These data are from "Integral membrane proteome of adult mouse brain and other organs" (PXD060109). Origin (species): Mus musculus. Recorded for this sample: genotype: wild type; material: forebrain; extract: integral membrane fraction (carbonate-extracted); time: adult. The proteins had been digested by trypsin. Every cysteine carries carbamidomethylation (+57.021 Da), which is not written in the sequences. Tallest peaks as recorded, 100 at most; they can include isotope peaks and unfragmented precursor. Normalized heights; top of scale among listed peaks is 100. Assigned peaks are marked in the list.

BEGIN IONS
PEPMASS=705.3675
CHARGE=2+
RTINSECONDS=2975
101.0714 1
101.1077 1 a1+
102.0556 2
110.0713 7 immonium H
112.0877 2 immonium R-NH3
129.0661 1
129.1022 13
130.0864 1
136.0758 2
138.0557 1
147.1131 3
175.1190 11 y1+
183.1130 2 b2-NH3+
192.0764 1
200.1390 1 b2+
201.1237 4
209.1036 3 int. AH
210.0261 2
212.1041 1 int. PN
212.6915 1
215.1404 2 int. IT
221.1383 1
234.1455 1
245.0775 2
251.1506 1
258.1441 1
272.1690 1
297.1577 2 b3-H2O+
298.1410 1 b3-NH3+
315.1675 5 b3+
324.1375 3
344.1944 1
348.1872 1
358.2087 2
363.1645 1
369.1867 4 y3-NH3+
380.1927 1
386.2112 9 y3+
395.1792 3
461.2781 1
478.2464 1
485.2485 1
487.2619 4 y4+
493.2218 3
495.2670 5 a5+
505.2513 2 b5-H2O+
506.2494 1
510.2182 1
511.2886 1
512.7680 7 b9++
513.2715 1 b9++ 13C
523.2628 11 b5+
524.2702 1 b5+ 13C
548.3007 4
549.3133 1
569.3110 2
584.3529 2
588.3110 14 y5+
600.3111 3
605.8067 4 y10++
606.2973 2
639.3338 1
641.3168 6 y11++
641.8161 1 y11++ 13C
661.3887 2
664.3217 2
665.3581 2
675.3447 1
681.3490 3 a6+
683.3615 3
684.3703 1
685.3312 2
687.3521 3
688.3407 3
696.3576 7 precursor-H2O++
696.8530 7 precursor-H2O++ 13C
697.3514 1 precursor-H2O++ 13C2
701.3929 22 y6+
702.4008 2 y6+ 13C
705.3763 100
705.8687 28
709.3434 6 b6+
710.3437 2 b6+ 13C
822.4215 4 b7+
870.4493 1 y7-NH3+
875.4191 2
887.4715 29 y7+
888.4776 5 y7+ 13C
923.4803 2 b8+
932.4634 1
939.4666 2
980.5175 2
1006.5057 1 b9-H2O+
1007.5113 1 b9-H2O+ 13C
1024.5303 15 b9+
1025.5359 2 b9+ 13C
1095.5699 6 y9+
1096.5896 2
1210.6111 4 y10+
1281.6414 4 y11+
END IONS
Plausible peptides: {"KADAHWITTPNR": "near certain"}
Explained intensity: 50% | Bonds covered: 9 of 11 | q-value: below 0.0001 | Precursor neutral mass: 1408.720 Da | Stretches of unproven order: A4-H5, P10-N11